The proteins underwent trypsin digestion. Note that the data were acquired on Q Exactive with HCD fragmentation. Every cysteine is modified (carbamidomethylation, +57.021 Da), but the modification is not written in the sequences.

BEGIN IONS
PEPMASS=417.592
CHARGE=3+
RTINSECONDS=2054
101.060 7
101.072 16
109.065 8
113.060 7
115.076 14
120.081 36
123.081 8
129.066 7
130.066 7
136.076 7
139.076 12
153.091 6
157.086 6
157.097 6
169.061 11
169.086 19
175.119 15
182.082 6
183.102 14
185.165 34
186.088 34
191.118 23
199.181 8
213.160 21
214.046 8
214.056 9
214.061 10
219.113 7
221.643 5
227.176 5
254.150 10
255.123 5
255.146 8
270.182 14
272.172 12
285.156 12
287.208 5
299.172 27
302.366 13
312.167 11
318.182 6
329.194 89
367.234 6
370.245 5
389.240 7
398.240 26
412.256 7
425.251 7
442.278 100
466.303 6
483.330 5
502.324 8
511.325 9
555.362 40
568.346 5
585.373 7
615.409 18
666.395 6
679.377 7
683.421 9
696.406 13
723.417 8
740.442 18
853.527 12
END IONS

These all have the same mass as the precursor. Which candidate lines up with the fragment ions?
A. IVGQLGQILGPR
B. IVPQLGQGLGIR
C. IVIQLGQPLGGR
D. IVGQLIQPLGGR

A, which is IVGQLGQILGPR.

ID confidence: 99%
Assignments:
- 101.072: immonium Q
- 157.097: int VG
- 175.119: y_1
- 185.165: a_2
- 186.088: int GQ
- 199.181: int IL-CO
- 213.160: b_2
- 221.643: y_4++
- 227.176: int IL
- 255.146: y_2-NH3
- 270.182: b_3
- 272.172: y_2
- 285.156: int VGQ
- 299.172: int GQL
- 312.167: y_3-NH3
- 329.194: y_3
- 370.245: a_4
- 398.240: b_4
- 412.256: int LGQI
- 425.251: y_4-NH3
- 442.278: y_4
- 483.330: a_5
- 511.325: b_5
- 555.362: y_5
- 568.346: b_6
- 666.395: y_6-NH3
- 679.377: b_7-NH3
- 683.421: y_6
- 696.406: b_7
- 723.417: y_7-NH3
- 740.442: y_7
- 853.527: y_8